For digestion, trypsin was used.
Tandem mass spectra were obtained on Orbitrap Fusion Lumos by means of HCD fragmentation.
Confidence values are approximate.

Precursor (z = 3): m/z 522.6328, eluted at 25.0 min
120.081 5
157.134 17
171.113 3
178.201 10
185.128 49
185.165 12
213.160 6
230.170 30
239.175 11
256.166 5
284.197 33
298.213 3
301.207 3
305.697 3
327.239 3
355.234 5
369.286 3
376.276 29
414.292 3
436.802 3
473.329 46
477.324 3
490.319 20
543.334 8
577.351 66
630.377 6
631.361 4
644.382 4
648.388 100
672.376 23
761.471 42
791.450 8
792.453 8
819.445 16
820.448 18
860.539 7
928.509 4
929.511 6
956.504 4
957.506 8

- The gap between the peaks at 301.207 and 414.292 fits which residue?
  Observed 113.085, residue mass 113.084, matched to leucine or isoleucine (L/I).

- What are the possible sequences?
  [TMT6plex]-ALEEFHHPK[TMT6plex] (very strong)

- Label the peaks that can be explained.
  473.329  y2
230.170  whole tag
376.276  y1
672.376  b4
819.445  b5
792.453  a5 isotope
791.450  a5
543.334  b3
120.081  imm. F
928.509  a6
956.504  b6
644.382  a4
301.207  b1
414.292  b2
305.697  y3++

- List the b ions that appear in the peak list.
  b1, b2, b3, b4, b5 and b6.

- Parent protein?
  Hydroxylysine kinase (Hykk, Q5U5V2), residues 160 to 168.

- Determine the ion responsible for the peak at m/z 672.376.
  m/z 672.376 is labelled b4, which refers to the first 4 residues (ALEE), charge 1+.